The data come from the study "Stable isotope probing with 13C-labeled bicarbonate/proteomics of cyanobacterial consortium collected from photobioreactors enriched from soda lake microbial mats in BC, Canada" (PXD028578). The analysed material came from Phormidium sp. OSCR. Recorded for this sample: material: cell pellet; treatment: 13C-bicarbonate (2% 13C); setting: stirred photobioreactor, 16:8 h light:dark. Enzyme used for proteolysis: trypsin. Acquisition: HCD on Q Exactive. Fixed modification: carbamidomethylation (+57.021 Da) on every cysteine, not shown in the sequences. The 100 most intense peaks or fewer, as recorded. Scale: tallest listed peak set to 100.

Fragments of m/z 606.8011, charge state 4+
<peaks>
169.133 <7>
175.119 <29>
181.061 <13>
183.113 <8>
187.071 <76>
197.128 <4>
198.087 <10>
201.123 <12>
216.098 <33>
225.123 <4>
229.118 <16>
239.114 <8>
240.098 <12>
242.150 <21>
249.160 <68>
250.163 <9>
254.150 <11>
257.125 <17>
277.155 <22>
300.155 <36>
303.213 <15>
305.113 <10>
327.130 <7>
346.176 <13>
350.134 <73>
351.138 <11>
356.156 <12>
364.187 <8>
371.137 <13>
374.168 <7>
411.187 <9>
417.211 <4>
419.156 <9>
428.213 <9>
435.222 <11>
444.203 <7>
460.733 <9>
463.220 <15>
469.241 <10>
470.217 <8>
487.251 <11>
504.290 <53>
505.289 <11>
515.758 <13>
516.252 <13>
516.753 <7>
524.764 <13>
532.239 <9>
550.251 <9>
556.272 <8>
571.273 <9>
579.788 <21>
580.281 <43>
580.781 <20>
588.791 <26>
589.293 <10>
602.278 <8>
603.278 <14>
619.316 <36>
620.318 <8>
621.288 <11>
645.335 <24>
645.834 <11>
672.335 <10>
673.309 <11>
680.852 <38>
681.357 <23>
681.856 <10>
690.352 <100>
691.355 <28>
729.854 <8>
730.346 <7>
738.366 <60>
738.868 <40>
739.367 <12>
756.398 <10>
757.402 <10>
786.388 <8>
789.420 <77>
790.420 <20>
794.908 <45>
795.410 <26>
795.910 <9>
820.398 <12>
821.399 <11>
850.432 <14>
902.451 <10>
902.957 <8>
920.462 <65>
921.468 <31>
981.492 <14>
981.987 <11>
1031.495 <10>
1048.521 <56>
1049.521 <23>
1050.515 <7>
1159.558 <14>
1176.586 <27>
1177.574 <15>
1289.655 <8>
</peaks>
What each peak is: 175.119 = y1+; 303.213 = y2+; 504.290 = y4+; 619.316 = y5+; 690.352 = y6+; 789.420 = y7+; 920.462 = y8+; 460.733 = y8++; 1048.521 = y9+; 524.764 = y9++; 1176.586 = y10+; 588.791 = y10++; 1289.655 = y11+; 645.335 = y11++; 680.852 = y12++; 738.366 = y13++; 794.908 = y14++; 902.451 = y16++; 981.492 = y18++; 187.071 = b2+; 350.134 = b3+; 463.220 = b4+; 550.251 = b5+; 621.288 = b6+; 672.335 = y6-H2O+; 1031.495 = y9-NH3+; 515.758 = y9-H2O++; 516.252 = y9-NH3++; 1159.558 = y10-NH3+; 579.788 = y10-H2O++; 580.281 = y10-NH3++; 729.854 = y13-NH3++; 786.388 = y14-NH3++; 850.432 = y15-NH3++; 532.239 = b5-H2O+; 603.278 = b6-H2O+; 435.222 = a4+; 183.113 = internal LS-H2O; 198.087 = internal SQ-H2O; 201.123 = internal LS; 216.098 = internal SQ; 229.118 = internal LD; 242.150 = internal QL; 249.160 = internal YL-CO; 257.125 = internal QQ; 277.155 = internal YL; 300.155 = internal LDA; 346.176 = internal YLS-H2O; 364.187 = internal YLS; 374.168 = internal SASQ; 428.213 = internal QLDA; 250.163 = internal YL-CO iso1; 351.138 = b3+ iso1; 505.289 = y4+ iso1; 516.753 = y9-NH3++ iso1; 580.781 = y10-NH3++ iso1; 589.293 = y10++ iso1; 620.318 = y5+ iso1; 645.834 = y11++ iso1; 681.357 = y12++ iso1; 681.856 = y12++ iso2; 691.355 = y6+ iso1; 738.868 = y13++ iso1; 739.367 = y13++ iso2; 790.420 = y7+ iso1; 795.410 = y14++ iso1; 795.910 = y14++ iso2; 902.957 = y16++ iso1; 921.468 = y8+ iso1; 981.987 = y18++ iso1; 1049.521 = y9+ iso1; 1050.515 = y9+ iso2
ID: GEYLSASQLDALQQMVADSNKR
Confidence in the match: 99%
PTMs: none | Molecular formula: C101H166N30O37S | Monoisotopic mass: 2423.1751 Da | Precursor mass error: +0.1 ppm | Matched intensity: 87% | Backbone bonds with an ion: 18 of 21 | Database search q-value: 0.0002 | Neutral mass: 2423.175 Da | Order not fixed by the main ion series: G1-E2, S7-Q8, S19-N20